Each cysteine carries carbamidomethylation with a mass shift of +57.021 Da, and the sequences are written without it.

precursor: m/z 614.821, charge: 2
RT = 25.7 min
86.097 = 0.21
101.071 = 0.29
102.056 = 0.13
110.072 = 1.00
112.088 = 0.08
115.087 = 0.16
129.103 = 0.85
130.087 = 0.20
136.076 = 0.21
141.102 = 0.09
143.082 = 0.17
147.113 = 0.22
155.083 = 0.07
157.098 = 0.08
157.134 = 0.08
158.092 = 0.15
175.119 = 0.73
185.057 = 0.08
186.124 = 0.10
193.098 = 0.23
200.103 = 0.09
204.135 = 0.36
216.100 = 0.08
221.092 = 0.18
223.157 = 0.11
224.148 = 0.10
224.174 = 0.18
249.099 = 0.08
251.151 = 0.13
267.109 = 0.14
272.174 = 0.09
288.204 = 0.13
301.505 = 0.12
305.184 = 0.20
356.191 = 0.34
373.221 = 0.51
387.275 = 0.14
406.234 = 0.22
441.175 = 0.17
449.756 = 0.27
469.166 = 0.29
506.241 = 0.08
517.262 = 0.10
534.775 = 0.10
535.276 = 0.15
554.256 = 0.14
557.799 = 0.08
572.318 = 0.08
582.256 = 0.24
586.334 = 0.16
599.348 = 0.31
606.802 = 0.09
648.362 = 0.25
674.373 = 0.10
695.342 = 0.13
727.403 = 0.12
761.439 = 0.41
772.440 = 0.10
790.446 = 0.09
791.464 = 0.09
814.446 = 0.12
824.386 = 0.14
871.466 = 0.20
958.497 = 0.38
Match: AAQSGSGAPDVIR (99%)
Calculated mass: 1227.6208 Da
Explained intensity: 28%
Backbone bonds with an ion: 9 of 12
Source protein: Extracellular solute-binding protein (OGH68_28780, A0ABY6IGM8)
Residues: 88-100
Species: Streptomyces peucetius
Cleavage: one end was not made by the enzyme
Residues the ladder does not order: G7-A8, P9-D10
Fragment matches:
86.097 = 0.21 "imm L/I"
101.071 = 0.29 "imm Q"
102.056 = 0.13 "?"
110.072 = 1.00 "?"
112.088 = 0.08 "imm R-NH3"
115.087 = 0.16 "a2"
129.103 = 0.85 "?"
130.087 = 0.20 "?"
136.076 = 0.21 "?"
141.102 = 0.09 "?"
143.082 = 0.17 "b2"
147.113 = 0.22 "?"
155.083 = 0.07 "?"
157.098 = 0.08 "?"
157.134 = 0.08 "?"
158.092 = 0.15 "y1-NH3"
175.119 = 0.73 "y1"
185.057 = 0.08 "?"
186.124 = 0.10 "?"
193.098 = 0.23 "?"
200.103 = 0.09 "?"
204.135 = 0.36 "?"
216.100 = 0.08 "internal SGA"
221.092 = 0.18 "?"
223.157 = 0.11 "?"
224.148 = 0.10 "?"
224.174 = 0.18 "?"
249.099 = 0.08 "?"
251.151 = 0.13 "?"
267.109 = 0.14 "?"
272.174 = 0.09 "?"
288.204 = 0.13 "y2"
301.505 = 0.12 "?"
305.184 = 0.20 "?"
356.191 = 0.34 "?"
373.221 = 0.51 "?"
387.275 = 0.14 "y3"
406.234 = 0.22 "?"
441.175 = 0.17 "?"
449.756 = 0.27 "?"
469.166 = 0.29 "?"
506.241 = 0.08 "?"
517.262 = 0.10 "?"
534.775 = 0.10 "y11-H2O++"
535.276 = 0.15 "y11-NH3++"
554.256 = 0.14 "?"
557.799 = 0.08 "?"
572.318 = 0.08 "?"
582.256 = 0.24 "?"
586.334 = 0.16 "?"
599.348 = 0.31 "y5"
606.802 = 0.09 "?"
648.362 = 0.25 "?"
674.373 = 0.10 "?"
695.342 = 0.13 "?"
727.403 = 0.12 "y7"
761.439 = 0.41 "?"
772.440 = 0.10 "?"
790.446 = 0.09 "?"
791.464 = 0.09 "?"
814.446 = 0.12 "y8"
824.386 = 0.14 "?"
871.466 = 0.20 "y9"
958.497 = 0.38 "y10"

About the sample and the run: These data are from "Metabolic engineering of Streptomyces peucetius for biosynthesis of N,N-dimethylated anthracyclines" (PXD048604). The sample derives from Streptomyces peucetius subsp. caesius. The proteins underwent trypsin digestion. Fragmentation was carried out by HCD, with Q Exactive HF as the instrument.